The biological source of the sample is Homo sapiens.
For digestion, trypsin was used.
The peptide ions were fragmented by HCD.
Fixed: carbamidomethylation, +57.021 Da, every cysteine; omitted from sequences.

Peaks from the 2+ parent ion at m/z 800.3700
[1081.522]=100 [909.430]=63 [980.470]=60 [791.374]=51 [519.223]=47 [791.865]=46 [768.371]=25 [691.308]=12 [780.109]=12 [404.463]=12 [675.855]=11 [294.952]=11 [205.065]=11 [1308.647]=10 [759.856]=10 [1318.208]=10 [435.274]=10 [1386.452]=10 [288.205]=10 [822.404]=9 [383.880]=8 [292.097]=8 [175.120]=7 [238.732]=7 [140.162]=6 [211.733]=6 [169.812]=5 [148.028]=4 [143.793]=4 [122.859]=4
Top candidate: M[+15.9949]GSNLTASEEEFLR, probability 99%
Modified residues: oxidation on M1 | Calculated mass: 1598.7246 Da | Precursor mass error: +0.5 ppm | Share of listed intensity explained: 80% | Bond coverage: 9 of 13 | Protein match: Beta-catenin-interacting protein 1 (CTNNBIP1, Q9NSA3) | Protein positions: 29-42 | Observed mass: 1598.725 Da | Order not shown by the fragments: M1-G2, N4-L5
Peaks accounted for:
y1 175.120
b2 205.065
y2 288.205
b3 292.097
y3 435.274
b5 519.223
b7 691.308
precursor-64^2 768.371
precursor-18^2 791.374
precursor-17^2 791.865
y6 822.404
y7 909.430
y8 980.470
y9 1081.522
y11 1308.647